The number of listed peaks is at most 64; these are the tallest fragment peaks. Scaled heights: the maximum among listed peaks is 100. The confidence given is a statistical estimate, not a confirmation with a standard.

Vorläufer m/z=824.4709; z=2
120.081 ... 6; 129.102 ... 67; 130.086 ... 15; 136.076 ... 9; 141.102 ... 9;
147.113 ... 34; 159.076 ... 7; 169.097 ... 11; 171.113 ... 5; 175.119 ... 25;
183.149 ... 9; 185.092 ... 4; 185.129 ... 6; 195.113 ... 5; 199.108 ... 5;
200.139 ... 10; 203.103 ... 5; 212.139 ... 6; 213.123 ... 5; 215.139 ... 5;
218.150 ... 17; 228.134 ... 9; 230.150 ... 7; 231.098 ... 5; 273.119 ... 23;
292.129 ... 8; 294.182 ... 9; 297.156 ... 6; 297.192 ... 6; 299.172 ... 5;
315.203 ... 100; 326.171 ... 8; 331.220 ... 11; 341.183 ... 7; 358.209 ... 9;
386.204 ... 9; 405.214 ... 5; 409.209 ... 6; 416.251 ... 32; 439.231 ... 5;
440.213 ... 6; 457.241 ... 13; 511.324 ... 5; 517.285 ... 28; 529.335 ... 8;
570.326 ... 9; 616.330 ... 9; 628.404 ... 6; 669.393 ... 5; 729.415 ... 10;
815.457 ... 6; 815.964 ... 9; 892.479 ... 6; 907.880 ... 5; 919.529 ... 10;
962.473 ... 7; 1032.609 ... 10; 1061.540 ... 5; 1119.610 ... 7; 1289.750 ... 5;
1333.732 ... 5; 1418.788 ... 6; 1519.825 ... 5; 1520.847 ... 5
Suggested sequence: KTESGLLYQVLTPAK
Conf.: high
Modified residues: none | Calculated mass: 1646.9243 Da | Error: +1.8 ppm | Intensity explained: 67% | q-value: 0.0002 | Order not fixed by the main ion series: S4-L6
Fragment ions:
120.081 ... 6 unassigned; 129.102 ... 67 y1-18; 130.086 ... 15 y1-17; 136.076 ... 9 imm. Y; 141.102 ... 9 PA-28 internal;
147.113 ... 34 y1; 159.076 ... 7 unassigned; 169.097 ... 11 PA internal; 171.113 ... 5 GL internal; 175.119 ... 25 unassigned;
183.149 ... 9 unassigned; 185.092 ... 4 unassigned; 185.129 ... 6 unassigned; 195.113 ... 5 unassigned; 199.108 ... 5 TP internal;
200.139 ... 10 y2-18; 203.103 ... 5 TE-28 internal; 212.139 ... 6 b2-18; 213.123 ... 5 b2-17; 215.139 ... 5 LT internal;
218.150 ... 17 y2; 228.134 ... 9 QV internal; 230.150 ... 7 b2; 231.098 ... 5 TE internal; 273.119 ... 23 unassigned;
292.129 ... 8 YQ internal; 294.182 ... 9 unassigned; 297.156 ... 6 unassigned; 297.192 ... 6 y3-18; 299.172 ... 5 unassigned;
315.203 ... 100 y3; 326.171 ... 8 unassigned; 331.220 ... 11 unassigned; 341.183 ... 7 b3-18; 358.209 ... 9 unassigned;
386.204 ... 9 unassigned; 405.214 ... 5 LYQ internal; 409.209 ... 6 unassigned; 416.251 ... 32 y4; 439.231 ... 5 unassigned;
440.213 ... 6 unassigned; 457.241 ... 13 unassigned; 511.324 ... 5 y5-18; 517.285 ... 28 unassigned; 529.335 ... 8 y5;
570.326 ... 9 unassigned; 616.330 ... 9 b6; 628.404 ... 6 y6; 669.393 ... 5 unassigned; 729.415 ... 10 b7;
815.457 ... 6 parent-18^2+; 815.964 ... 9 parent-17^2+; 892.479 ... 6 b8; 907.880 ... 5 unassigned; 919.529 ... 10 y8;
962.473 ... 7 unassigned; 1032.609 ... 10 y9; 1061.540 ... 5 unassigned; 1119.610 ... 7 b10; 1289.750 ... 5 y12;
1333.732 ... 5 b12; 1418.788 ... 6 y13; 1519.825 ... 5 y14; 1520.847 ... 5 unassigned

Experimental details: Species of origin: Vibrio anguillarum. Protease for the digest: trypsin. Instrument = Q Exactive; fragmentation = HCD.